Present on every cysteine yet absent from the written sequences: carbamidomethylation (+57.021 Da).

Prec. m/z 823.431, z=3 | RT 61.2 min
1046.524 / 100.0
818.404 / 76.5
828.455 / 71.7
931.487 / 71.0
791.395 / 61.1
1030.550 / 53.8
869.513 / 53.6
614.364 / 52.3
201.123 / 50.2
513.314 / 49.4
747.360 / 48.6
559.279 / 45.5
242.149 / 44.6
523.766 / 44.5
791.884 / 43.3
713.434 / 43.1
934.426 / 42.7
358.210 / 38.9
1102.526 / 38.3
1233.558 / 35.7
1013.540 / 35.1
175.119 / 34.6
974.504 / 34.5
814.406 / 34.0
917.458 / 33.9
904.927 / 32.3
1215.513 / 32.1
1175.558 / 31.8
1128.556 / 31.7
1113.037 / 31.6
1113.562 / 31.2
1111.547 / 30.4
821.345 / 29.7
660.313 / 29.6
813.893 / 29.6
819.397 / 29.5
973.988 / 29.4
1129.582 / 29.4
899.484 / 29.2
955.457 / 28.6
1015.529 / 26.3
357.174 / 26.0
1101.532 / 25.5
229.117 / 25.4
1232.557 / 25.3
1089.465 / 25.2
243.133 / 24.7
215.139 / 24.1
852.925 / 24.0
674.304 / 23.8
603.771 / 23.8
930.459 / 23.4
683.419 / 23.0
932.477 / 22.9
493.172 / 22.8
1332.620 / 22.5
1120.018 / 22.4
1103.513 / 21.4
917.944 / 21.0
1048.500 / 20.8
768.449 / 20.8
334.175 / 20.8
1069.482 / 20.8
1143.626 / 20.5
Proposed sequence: KPTIGTVATPTSWDNADVTPAAVR (90%)
Modified residues: none | Intensity explained: 28% | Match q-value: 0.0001 | Observed mass: 2467.271 Da
Ions assigned: 175.119 y1 | 242.149 internal-AAV | 513.314 y5 | 614.364 y6 | 713.434 y7 | 768.449 b8 | 791.395 y15-H2O^2 | 791.884 y15-NH3^2 | 828.455 y8 | 869.513 b9 | 899.484 y9 | 1013.540 y10 | 1111.547 y11-NH3 | 1113.562 y22-NH3^2 | 1128.556 y11
Probably co-isolated: STVAM(ox)KNDPYTLVVIADTQGQAK, 3+, precursor 822.75. Ions: 747.360 y7 | 818.404 y8 | 931.487 y9 | 1030.550 y10

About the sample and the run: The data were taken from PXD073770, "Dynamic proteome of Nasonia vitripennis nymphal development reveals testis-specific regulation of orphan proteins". This sample is of Nasonia vitripennis origin. The proteins were cleaved with trypsin. Mass spectrometer: Q Exactive HF.